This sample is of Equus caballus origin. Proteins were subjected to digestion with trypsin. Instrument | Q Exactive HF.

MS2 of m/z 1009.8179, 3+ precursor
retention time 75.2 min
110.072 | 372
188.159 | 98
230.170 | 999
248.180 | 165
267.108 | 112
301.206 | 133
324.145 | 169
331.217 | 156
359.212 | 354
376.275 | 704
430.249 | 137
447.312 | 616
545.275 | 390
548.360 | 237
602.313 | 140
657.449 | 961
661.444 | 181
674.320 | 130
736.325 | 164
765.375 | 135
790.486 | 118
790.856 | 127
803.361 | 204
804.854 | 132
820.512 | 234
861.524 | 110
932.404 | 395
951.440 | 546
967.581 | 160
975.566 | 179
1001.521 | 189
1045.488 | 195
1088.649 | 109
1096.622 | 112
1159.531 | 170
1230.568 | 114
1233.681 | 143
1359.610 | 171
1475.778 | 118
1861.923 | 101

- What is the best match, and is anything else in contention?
  [TMT6plex]-EWGYADHNGPDHWHEFYPIAK[TMT6plex]
Probability correct: 99%
Close rivals: -

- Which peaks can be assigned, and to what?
  intact tag = 230.170, y4 = 657.449, y1 = 376.275, y2 = 447.312, b6 = 951.440, immonium H = 110.072, b1 = 359.212, y5 = 820.512, int HW = 324.145, b11++ = 736.325, y6 = 967.581, a1 = 331.217, y8 = 1233.681, b3 = 602.313, b4 = 765.375, b12++ = 804.854, int HE = 267.108, y7 = 1096.622
Probably co-isolated: [TMT6plex]-AEDEEEINAELTAK[TMT6plex]/2 at m/z 1010.52, with b2 = 430.249, b3 = 545.275, y3 = 548.360, y4 = 661.444, b4 = 674.320, y5 = 790.486, b5 = 803.361, y6 = 861.524, b6 = 932.404, y7 = 975.566, b7 = 1045.488, y8 = 1088.649, b8 = 1159.531, b9 = 1230.568, b10 = 1359.610, y11 = 1475.778